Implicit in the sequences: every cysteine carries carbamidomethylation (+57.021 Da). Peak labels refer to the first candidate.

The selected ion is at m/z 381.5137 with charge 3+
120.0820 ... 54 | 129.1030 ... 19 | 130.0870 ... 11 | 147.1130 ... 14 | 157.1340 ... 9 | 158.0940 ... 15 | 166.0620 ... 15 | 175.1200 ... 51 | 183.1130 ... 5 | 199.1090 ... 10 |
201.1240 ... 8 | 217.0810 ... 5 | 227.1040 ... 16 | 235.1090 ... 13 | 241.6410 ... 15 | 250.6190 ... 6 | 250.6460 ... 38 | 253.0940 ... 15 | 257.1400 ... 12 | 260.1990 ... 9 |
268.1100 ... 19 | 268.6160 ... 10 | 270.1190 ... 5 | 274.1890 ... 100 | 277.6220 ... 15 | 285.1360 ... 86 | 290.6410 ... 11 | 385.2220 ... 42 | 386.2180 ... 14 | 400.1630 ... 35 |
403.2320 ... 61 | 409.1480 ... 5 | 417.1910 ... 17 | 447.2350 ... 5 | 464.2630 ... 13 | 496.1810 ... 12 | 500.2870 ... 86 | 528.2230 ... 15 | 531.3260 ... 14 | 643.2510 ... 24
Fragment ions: 175.1200 [y1 +R] | 274.1890 [y2 +V] | 403.2320 [y3 +E] | 500.2870 [y4 +P] | 250.6460 [y4 2+] | 285.1360 [b2 +FH] | 400.1630 [b3 +D] | 528.2230 [b4 +Q] | 643.2510 [b5 +D] | 158.0940 [y1-NH3] | 385.2220 [y3-H2O] | 241.6410 [y4-H2O 2+] | 257.1400 [a2] | 199.1090 [int(PE-CO)] | 227.1040 [int(PE)] | 253.0940 [int(HD)] | 496.1810 [int(HDQD)] | 120.0820 [F immonium]
Rank 1: FHDQDPEVR
Estimated probability: 99%
Not ruled out: none in contention
Mods: none | Calculated mass: 1141.5152 Da | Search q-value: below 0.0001 | Precursor neutral mass: 1141.519 Da

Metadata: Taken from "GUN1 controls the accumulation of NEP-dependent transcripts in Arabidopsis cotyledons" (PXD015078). Sample: Arabidopsis thaliana. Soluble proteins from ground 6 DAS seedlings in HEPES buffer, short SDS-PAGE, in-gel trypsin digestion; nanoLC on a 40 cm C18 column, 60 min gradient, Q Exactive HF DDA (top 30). Recorded for this sample: strain: Col-0; genotype: wild type; material: seedlings (cotyledons); treatment: lincomycin; time: 6 days after sowing; extract: soluble protein fraction. The digesting enzyme was trypsin.